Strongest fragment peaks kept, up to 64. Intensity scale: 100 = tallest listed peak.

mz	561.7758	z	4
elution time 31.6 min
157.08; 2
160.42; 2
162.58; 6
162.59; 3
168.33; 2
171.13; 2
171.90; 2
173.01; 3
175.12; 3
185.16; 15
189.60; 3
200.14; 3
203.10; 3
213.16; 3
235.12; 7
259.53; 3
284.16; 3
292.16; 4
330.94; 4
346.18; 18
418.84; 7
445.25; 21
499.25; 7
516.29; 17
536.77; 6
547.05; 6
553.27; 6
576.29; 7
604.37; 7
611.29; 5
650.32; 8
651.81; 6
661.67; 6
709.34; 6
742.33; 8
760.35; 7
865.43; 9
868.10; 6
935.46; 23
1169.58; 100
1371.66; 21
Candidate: DQKTEGTLAMPHSEDLDKTK - very likely, 90%
Modifications: none
Elemental formula: C93H154N26O36S
Theoretical neutral mass: 2243.0740 Da
Precursor mass error: +0.1 ppm
Cleavages seen: 6 of 19
Labelled peaks:
m/z 1169.58: y10
m/z 935.46: y8
m/z 1371.66: y12
m/z 742.33: b7-H2O
m/z 576.29: y10-H2O^2
m/z 235.12: PH internal
m/z 604.37: y5
m/z 760.35: b7
m/z 536.77: y9^2

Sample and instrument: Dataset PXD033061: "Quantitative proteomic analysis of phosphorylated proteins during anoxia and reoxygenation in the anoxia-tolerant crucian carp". organism=Carassius carassius. The sample: material: brain; extract: phosphopeptides (TiO2 enrichment). Protease for the digest: trypsin. What were the spectra measured on? Q Exactive.